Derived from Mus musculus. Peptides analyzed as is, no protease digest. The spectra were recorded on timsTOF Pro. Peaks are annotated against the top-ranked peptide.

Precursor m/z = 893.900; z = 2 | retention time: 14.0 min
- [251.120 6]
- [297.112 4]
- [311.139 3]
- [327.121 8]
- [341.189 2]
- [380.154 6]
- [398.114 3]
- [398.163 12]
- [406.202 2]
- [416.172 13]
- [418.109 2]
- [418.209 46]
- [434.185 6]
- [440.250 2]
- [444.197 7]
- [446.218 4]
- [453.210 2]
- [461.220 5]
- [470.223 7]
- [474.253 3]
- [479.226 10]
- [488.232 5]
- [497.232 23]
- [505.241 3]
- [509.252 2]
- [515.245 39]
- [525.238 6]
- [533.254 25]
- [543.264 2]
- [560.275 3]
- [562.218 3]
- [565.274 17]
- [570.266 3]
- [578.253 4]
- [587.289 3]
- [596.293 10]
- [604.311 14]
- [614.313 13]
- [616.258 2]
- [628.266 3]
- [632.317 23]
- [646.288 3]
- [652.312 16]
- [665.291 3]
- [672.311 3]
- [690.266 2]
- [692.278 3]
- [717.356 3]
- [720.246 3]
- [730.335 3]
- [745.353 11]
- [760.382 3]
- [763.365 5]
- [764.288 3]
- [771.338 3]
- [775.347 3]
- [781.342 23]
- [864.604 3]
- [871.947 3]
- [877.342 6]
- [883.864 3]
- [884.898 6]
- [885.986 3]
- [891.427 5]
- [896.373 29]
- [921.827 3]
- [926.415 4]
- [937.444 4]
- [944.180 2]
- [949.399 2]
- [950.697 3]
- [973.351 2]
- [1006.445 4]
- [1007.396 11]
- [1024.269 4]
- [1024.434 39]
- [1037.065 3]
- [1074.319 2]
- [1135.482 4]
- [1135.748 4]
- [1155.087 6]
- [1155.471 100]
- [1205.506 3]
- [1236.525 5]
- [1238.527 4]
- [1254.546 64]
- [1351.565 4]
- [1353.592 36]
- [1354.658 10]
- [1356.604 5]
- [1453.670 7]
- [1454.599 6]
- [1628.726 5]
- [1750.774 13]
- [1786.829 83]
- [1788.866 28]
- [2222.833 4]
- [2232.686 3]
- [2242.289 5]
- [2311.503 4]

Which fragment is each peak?
mz,ion
418.21,y4
565.27,y5 +F
652.31,y6 +S
781.34,y7 +E
896.37,y8 +D
1024.43,y9 +Q
1155.47,y10 +M
578.25,y10^2
1254.55,y11 +V
1353.59,y12 +V
771.34,y14^2 +ST
1628.73,y15 +S
434.19,b5
533.25,b6 +V
632.32,b7 +V
763.37,b8 +M
891.43,b9 +Q
1006.45,b10 +D
1135.48,b11 +E
1007.40,y9-NH3
1236.53,y11-H2O
416.17,b5-H2O
515.25,b6-H2O
614.31,b7-H2O
745.35,b8-H2O
1205.51,b12-NH3
1351.57,b13-H2O
884.90,precursor-H2O^2

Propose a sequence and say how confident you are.
  ASSSTVVMQDESFPACK - 0.99

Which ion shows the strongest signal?
m/z 1155.471 is assigned as y10, that is, the last 10 residues (MQDESFPACK), charge 1+.

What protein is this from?
Microtubule-associated protein 1A (Map1a, Q9QYR6), residues 2757 to 2773; number of other genes with the same peptide: 1.